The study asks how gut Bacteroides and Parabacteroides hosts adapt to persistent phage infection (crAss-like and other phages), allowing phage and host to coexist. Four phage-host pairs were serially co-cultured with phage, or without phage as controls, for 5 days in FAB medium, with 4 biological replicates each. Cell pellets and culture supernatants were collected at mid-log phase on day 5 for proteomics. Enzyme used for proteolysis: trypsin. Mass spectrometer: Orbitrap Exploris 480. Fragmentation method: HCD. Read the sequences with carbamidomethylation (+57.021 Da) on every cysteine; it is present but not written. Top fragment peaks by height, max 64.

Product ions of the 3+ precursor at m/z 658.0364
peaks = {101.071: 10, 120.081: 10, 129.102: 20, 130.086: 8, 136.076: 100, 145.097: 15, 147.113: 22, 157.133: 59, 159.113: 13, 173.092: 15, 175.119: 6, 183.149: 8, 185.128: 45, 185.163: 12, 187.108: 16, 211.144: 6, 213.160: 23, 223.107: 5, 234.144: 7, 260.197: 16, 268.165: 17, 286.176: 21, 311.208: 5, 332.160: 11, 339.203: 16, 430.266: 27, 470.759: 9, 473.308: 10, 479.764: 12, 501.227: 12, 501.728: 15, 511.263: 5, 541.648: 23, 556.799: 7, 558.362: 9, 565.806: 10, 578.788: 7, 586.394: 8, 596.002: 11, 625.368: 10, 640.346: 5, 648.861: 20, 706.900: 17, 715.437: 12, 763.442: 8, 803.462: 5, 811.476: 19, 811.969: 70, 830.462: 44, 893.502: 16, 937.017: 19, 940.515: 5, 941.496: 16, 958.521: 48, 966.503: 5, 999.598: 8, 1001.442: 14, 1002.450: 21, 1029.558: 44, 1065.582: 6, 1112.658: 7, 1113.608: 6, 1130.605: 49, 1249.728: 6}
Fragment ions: y1 (147.11), y2 (234.14), y4 (430.27), y5 (558.36), y10 (1112.66), y11 (1249.73), y11(2+) (625.37), y12(2+) (706.90), y13(2+) (763.44), y14(2+) (811.97), y14(3+) (541.65), y15(2+) (893.50), y15(3+) (596.00), y16(2+) (937.02), b2 (187.11), y1-H2O (129.10), y1-NH3 (130.09), y14-NH3(2+) (803.46), b3-H2O (332.16), a2 (159.11), int PIYH (511.26), Imm-Y (136.08)
Candidate: VSYPIYHIN(+0.98)NIVKPVSK, 0.50 / VSYPIYHINN(+0.98)IVKPVSK, 0.45
The doubt is over which residue is modified.
Neutral mass: 1971.087 Da